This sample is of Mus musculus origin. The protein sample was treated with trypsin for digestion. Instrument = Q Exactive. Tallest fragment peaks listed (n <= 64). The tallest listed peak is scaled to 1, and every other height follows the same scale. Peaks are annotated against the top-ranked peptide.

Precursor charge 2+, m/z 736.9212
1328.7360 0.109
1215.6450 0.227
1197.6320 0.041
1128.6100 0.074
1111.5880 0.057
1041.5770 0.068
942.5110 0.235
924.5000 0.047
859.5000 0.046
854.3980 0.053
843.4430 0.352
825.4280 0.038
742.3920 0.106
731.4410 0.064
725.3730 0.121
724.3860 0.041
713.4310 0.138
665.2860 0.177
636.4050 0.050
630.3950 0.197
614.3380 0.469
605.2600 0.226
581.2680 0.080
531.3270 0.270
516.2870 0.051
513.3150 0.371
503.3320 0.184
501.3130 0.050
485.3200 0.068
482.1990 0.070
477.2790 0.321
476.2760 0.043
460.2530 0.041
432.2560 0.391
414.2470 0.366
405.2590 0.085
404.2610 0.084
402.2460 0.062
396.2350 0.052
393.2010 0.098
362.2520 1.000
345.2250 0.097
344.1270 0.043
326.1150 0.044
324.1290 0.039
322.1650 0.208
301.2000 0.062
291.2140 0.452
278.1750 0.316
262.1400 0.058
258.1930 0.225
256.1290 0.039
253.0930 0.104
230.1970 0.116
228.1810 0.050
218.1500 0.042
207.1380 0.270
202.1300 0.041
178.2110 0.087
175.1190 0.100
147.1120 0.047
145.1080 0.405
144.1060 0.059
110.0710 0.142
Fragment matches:
291.21 y1
362.25 y2
477.28 y3
614.34 y4
742.39 y5
843.44 y6
942.51 y7
1041.58 y8
1128.61 y9
1215.65 y10
258.19 b1
345.23 b2
432.26 b3
531.33 b4
630.40 b5
731.44 b6
859.50 b7
1111.59 b9
460.25 y3-NH3
724.39 y5-H2O
725.37 y5-NH3
825.43 y6-H2O
924.50 y7-H2O
1197.63 y10-H2O
414.25 b3-H2O
513.32 b4-H2O
713.43 b6-H2O
230.20 a1
404.26 a3
503.33 a4
253.09 internal HD
324.13 internal HDA
482.20 internal TQHD
110.07 imm H
145.11 whole tag
Sequences that fit:
1. [iTRAQ4plex]-LSSVVTQHDAK[iTRAQ4plex]: 99%
Mods: an iTRAQ 4-plex tag on the N-terminus and an iTRAQ 4-plex tag on K11 | Formula: C58[13C]6H109N17[15N]2O20 | Theoretical neutral mass: 1471.8238 Da | Backbone bonds with an ion: 10 of 10 | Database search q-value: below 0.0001 | Measured neutral mass: 1471.828 Da | Stretches of unproven order: none